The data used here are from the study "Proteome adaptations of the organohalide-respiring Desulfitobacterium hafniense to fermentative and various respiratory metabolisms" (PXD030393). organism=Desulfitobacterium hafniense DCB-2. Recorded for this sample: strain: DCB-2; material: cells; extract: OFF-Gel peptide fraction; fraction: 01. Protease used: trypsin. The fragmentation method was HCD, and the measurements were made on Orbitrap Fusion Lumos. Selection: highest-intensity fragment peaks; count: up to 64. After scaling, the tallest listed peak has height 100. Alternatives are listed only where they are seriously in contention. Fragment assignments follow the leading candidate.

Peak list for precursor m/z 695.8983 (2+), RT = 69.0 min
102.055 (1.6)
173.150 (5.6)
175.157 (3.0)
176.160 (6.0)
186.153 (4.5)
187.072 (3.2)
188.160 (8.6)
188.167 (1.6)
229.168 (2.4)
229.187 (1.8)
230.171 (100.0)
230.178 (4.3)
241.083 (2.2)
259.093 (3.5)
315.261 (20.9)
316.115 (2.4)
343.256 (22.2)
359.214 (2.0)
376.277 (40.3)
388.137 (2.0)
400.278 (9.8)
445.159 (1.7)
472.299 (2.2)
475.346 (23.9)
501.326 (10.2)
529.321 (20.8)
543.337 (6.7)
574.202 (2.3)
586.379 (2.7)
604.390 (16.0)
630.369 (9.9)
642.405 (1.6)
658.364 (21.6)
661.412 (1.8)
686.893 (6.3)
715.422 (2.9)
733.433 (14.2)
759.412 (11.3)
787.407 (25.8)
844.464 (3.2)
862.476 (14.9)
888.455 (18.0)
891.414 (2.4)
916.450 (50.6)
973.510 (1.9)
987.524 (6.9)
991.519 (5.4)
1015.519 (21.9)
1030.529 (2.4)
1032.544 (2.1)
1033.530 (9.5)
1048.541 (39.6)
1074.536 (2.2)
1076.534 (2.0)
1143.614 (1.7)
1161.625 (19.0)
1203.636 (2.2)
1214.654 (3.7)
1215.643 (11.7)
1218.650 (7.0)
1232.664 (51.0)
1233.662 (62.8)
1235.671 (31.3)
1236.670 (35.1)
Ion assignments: 376.277 y1 +K[+229.1629]; 475.346 y2 +V; 604.390 y3 +E; 733.433 y4 +E; 862.476 y5 +E; 991.519 y6 +E; 1048.541 y7 +G; 343.256 b1 +[+229.1629]-L; 400.278 b2 +G; 529.321 b3 +E; 658.364 b4 +E; 787.407 b5 +E; 916.450 b6 +E; 1015.519 b7 +V; 586.379 y3-H2O; 715.422 y4-H2O; 844.464 y5-H2O; 973.510 y6-H2O; 1030.529 y7-H2O; 315.261 a1; 501.326 a3; 630.369 a4; 759.412 a5; 888.455 a6; 987.524 a7; 686.893 precursor-H2O++; 187.072 int GE; 241.083 int EE-H2O; 259.093 int EE; 316.115 int GEE; 388.137 int EEE; 445.159 int GEEE; 102.055 immonium E; 230.171 intact tag
Best match: [+229.1629]-LGEEEEVK[+229.1629]
Chance of being right: 99%
Modified residues: a TMT 6/10/11-plex tag on the N-terminus and a TMT 6/10/11-plex tag on K8
Calculated monoisotopic mass: 1389.7757 Da
Precursor error: +4.6 ppm
Share of listed intensity explained: 64%
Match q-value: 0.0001
Taxon: Desulfitobacterium hafniense
Measured neutral mass: 1389.782 Da